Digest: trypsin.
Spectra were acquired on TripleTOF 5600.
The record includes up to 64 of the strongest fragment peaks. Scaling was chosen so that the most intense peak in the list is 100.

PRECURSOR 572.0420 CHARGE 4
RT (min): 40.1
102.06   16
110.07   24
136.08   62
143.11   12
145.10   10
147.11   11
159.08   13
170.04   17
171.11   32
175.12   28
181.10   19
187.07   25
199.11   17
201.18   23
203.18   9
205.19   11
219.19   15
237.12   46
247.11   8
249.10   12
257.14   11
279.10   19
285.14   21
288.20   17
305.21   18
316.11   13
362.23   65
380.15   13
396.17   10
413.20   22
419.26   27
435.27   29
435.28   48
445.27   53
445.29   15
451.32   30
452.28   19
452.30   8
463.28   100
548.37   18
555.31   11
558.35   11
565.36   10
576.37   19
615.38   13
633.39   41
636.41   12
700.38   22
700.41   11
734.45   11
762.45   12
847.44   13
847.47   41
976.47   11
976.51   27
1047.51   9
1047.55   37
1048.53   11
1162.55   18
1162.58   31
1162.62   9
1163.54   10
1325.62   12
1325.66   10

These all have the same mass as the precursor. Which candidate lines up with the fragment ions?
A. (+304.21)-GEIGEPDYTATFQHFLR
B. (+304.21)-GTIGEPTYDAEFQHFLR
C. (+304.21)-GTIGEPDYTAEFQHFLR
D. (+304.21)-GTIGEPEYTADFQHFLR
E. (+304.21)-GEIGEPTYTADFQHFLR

Choose B, (+304.21)-GTIGEPTYDAEFQHFLR.

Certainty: 99%
What each peak is: 175.12 y1 | 288.20 y2 | 435.27 y3 | 700.38 y5 | 847.44 y6 | 976.51 y7 | 1047.55 y8 | 1162.55 y9 | 1325.62 y10 | 362.23 b1 | 463.28 b2 | 576.37 b3 | 633.39 b4 | 762.45 b5 | 555.31 y4-NH3 | 445.27 b2-H2O | 558.35 b3-H2O | 615.38 b4-H2O | 1047.51 b16-NH3(2+) | 435.28 a2 | 548.37 a3 | 159.08 internal-GE-CO | 171.11 internal-IG | 181.10 internal-PT-H2O | 187.07 internal-GE | 199.11 internal-PT | 257.14 internal-HF-CO | 279.10 internal-YD | 285.14 internal-HF | 316.11 internal-DAE | 102.06 imm. E | 110.07 imm. H | 136.08 imm. Y | 305.21 intact tag